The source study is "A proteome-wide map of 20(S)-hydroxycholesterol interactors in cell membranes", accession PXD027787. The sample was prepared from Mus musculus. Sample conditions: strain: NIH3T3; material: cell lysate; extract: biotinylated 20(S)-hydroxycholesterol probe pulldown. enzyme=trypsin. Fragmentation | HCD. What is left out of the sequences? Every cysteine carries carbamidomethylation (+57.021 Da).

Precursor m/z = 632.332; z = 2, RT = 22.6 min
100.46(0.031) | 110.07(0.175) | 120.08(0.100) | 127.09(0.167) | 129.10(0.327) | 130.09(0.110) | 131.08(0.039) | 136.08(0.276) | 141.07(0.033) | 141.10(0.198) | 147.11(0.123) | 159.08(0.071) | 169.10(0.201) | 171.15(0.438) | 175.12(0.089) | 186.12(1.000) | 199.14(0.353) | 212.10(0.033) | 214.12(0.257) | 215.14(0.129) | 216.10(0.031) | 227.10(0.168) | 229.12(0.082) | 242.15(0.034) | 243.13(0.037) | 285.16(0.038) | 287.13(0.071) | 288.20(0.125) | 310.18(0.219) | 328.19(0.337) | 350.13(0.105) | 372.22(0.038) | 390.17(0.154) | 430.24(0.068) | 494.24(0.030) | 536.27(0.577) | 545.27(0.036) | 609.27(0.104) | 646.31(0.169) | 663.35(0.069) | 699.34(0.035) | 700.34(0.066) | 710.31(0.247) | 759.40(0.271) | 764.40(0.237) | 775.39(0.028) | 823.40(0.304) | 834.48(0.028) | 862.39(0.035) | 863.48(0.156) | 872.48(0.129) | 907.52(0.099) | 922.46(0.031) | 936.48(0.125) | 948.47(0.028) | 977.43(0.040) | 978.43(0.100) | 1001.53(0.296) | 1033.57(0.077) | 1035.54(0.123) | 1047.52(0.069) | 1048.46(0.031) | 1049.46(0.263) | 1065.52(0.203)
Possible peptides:
#1 VVEILTDM(ox)TAR, very high, 99%
Intensity explained: 36%; Bond coverage: 7 of 10; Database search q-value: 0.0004; Measured neutral mass: 1262.649 Da; Residues whose order the peaks leave open: M8-A10
Fragment matches:
mz,ion
171.15,a2+
175.12,y1+
199.14,b2+
310.18,b3-H2O+
328.19,b3+
430.24,y4-CH4SO+
494.24,y4+
545.27,y5-CH4SO+
609.27,y5+
646.31,y6-CH4SO+
710.31,y6+
759.40,y7-CH4SO+
823.40,y7+
872.48,y8-CH4SO+
936.48,y8+
1001.53,y9-CH4SO+
1047.52,y9-H2O+
1065.52,y9+